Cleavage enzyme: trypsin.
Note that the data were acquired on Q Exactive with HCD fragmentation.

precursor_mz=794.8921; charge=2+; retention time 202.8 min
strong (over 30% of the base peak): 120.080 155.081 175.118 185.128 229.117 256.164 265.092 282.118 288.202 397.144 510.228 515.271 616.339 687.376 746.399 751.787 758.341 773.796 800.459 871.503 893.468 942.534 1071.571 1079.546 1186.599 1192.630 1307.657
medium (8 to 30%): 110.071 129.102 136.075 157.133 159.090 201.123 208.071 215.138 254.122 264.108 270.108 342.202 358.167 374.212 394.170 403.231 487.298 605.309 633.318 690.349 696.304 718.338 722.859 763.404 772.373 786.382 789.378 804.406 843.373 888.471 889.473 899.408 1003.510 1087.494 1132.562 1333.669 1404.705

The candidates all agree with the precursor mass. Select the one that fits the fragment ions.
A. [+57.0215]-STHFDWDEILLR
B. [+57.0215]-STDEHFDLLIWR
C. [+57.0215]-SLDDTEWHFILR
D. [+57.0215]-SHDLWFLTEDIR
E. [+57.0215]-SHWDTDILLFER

The answer is D.

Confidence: high
What each peak is:
ion	m/z
imm(H)	110.071
imm(F)	120.080
imm(W)	159.090
y1	175.118
int. DL-28	201.123
int. LT	215.138
int. DL	229.117
a2	254.122
b2-18	264.108
b2	282.118
y2	288.202
b3	397.144
y3	403.231
b4	510.228
y5	633.318
b5	696.304
y11(2+)	722.859
y6	746.399
precursor-17(2+)	786.382
b6	843.373
y7	893.468
y8	1079.546
y9	1192.630
y10	1307.657